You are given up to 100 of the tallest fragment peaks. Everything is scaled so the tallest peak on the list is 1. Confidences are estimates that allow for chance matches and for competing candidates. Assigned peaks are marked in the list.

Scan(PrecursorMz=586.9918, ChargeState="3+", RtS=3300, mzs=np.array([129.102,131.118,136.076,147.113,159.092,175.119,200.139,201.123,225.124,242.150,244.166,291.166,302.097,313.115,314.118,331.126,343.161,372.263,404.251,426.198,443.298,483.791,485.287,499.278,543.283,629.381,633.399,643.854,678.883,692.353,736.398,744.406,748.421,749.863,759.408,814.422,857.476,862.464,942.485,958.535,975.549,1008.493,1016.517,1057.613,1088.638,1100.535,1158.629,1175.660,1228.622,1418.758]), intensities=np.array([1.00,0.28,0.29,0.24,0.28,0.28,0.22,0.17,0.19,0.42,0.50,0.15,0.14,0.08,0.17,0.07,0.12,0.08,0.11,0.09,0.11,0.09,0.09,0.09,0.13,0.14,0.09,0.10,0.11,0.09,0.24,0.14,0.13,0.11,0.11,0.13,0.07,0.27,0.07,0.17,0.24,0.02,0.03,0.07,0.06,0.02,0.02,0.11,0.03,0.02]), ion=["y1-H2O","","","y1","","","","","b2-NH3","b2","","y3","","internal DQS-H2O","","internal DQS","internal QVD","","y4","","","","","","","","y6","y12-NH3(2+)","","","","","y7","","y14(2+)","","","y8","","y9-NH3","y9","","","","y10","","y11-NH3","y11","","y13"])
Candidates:
* IQVDQSLLNDTKLSGK - 99%
Formula: C75H131N21O27
Matched intensity: 46%
Bonds covered: 11 of 15
Species: Mus musculus
Order not fixed by the main ion series: I1-Q2, D4-Q5, T11-K12, S14-G15
Another precursor seems to contribute: EAMEDGEIDGNKVTLDWAKPK/4 at m/z 587.29, with 244.166 y2, 372.263 y3, 443.298 y4, 629.381 y5, 744.406 y6, 1057.613 y9

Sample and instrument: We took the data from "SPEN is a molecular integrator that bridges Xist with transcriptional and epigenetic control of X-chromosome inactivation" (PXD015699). Source species: Mus musculus. Sample details: material: nuclear extract; extract: GFP-trap immunoprecipitate. Protease used: trypsin. The fragmentation method was HCD, and the measurements were made on Q Exactive HF-X.